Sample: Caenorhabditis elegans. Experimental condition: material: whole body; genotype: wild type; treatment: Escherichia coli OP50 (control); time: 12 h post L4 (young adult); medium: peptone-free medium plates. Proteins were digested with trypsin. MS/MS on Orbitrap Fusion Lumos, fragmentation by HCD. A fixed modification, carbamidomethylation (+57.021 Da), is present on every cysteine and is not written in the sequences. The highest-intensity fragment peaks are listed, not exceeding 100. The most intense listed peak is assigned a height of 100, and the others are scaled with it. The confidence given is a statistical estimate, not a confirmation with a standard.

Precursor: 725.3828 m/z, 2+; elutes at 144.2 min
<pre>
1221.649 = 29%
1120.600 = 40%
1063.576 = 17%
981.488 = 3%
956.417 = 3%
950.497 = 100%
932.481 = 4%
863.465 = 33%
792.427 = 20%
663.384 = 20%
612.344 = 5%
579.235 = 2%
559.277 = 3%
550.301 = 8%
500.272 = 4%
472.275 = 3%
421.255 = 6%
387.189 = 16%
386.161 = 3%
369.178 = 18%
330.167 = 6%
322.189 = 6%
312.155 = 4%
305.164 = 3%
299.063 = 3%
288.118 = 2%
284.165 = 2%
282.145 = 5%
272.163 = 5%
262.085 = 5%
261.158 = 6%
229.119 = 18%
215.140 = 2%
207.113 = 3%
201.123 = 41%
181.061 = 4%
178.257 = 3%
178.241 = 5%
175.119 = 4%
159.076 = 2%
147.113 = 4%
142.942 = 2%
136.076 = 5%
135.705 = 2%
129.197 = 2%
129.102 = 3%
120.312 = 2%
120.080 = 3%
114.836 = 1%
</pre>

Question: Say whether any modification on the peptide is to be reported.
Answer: No, there is none to report.

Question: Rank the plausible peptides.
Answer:
* DITGLSAEIEVFR (prob. 0.99)

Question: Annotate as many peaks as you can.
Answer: {"120.080": "immonium F", "159.076": "internal-TG", "175.119": "y1", "201.123": "a2", "215.140": "internal-IT", "229.119": "b2", "272.163": "internal-ITG", "288.118": "internal-SAE", "305.164": "y2-NH3", "312.155": "b3-H2O", "322.189": "y2", "330.167": "b3", "369.178": "b4-H2O", "387.189": "b4", "421.255": "y3", "472.275": "a5", "500.272": "b5", "550.301": "y4", "663.384": "y5", "792.427": "y6", "863.465": "y7", "932.481": "y8-H2O", "950.497": "y8", "1063.576": "y9", "1120.600": "y10", "1221.649": "y11"}